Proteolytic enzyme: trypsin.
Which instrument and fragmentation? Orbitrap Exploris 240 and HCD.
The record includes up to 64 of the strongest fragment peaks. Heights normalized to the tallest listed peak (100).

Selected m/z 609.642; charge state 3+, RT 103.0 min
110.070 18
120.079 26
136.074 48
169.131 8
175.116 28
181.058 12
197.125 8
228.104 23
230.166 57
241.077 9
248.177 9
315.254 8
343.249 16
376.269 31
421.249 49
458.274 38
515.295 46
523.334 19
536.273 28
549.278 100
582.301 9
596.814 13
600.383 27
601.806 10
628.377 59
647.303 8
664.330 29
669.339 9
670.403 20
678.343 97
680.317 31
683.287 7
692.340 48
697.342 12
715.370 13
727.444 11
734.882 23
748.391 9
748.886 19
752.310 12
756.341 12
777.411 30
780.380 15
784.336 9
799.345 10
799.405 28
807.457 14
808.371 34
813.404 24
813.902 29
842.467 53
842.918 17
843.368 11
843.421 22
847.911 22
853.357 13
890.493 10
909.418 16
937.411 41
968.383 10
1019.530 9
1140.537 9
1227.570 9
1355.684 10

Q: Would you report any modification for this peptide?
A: Yes, the following: a TMT 6/10/11-plex tag on the N-terminus and deamidation on N10.

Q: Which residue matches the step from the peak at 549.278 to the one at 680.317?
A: Observed 131.039, residue mass 131.040, matched to methionine (M).

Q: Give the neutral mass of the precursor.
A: Take the m/z, subtract 1.00728, multiply what remains by 3, and you get 1825.904 Da.

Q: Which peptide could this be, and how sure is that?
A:
  [+229.1629]-FGDMQEIIQN[+0.9840]FVR, 0.99

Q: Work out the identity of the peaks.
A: 120.079: imm(F); 175.116: y1; 230.166: whole tag; 421.249: y3; 536.273: y4; 549.278: b3; 647.303: y5-NH3; 664.330: y5; 680.317: b4; 777.411: y6; 780.380: a5; 808.371: b5; 890.493: y7; 909.418: a6; 937.411: b6; 1019.530: y8

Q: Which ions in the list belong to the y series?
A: y1, y3, y4, y5, y6, y7 and y8.

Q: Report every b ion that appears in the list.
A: b3, b4, b5 and b6.

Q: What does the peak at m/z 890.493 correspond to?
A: It is y7 at m/z 890.493: the last 7 residues (IIQNFVR), charge 1+.